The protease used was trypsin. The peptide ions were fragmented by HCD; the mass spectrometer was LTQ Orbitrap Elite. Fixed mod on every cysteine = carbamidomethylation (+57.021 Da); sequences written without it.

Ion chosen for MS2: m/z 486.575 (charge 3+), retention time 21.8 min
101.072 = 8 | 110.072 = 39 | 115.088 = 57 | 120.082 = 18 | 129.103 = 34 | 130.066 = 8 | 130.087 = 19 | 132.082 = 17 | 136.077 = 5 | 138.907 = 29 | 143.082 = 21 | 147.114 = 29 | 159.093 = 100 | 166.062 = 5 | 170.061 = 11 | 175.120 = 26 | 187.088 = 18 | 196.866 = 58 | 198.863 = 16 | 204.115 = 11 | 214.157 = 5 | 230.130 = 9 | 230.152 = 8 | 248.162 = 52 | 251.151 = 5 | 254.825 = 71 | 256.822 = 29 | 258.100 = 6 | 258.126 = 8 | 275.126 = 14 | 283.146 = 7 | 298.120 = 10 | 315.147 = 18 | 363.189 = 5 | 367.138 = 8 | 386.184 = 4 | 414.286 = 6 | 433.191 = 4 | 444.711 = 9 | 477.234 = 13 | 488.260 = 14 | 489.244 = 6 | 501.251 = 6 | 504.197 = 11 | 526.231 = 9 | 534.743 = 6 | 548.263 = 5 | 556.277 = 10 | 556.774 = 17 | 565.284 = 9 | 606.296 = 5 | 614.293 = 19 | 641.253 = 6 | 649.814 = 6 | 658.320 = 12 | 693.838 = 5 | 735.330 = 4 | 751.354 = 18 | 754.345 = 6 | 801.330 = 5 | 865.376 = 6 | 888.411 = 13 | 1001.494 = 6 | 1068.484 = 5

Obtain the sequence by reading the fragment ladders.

From precursor m/z 486.575 and charge 3+, the neutral mass comes to 1456.703 Da.

y-ion ladder, read starting at the C-terminus, from H2O plus a proton (19.018):
y1 147.114: +128.096 = K
y2 248.162: +101.048 = T
y3 363.189: +115.027 = D
y4 477.234: +114.045 = N
y5 614.293: +137.059 = H
y6 751.354: +137.061 = H
y7 888.411: +137.057 = H
y8 1001.494: +113.083 = L/I
From the last y ion up to MH+: 456.22 = an open gap

What the steps support is <456.22>LHHHNDTK; they leave the rest open. L stands for leucine or isoleucine, which have the same mass.

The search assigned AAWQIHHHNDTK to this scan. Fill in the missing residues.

- AAWQ: calculated 456.212, observed 456.22
Peptide mass: 1456.696 Da (calculated).

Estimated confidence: 99%
Identified fragments:
- imm W, 159.093
- a2, 115.088
- y2, 248.162
- imm H, 110.072
- y1-H2O, 129.103
- y1, 147.114
- b2, 143.082
- y5, 614.293
- y1-NH3, 130.087
- int(WQ), 315.147
- y6, 751.354
- y9-NH3++, 556.774
- int(HH), 275.126
- y4, 477.234
- y7, 888.411
- y10++, 658.320
- int(HHND), 504.197
- y9-H2O++, 556.277
- y9++, 565.284
- int(AW-CO), 230.130
- y7++, 444.711
- int(HHHN), 526.231
- imm Q, 101.072
- int(AW), 258.126
- y2-H2O, 230.152
- int(HND), 367.138
- y8++, 501.251
- y10-NH3++, 649.814
- y8, 1001.494
- y3, 363.189
- y11++, 693.838
- int(IH), 251.151
- b9++, 548.263
- int(AWQ), 386.184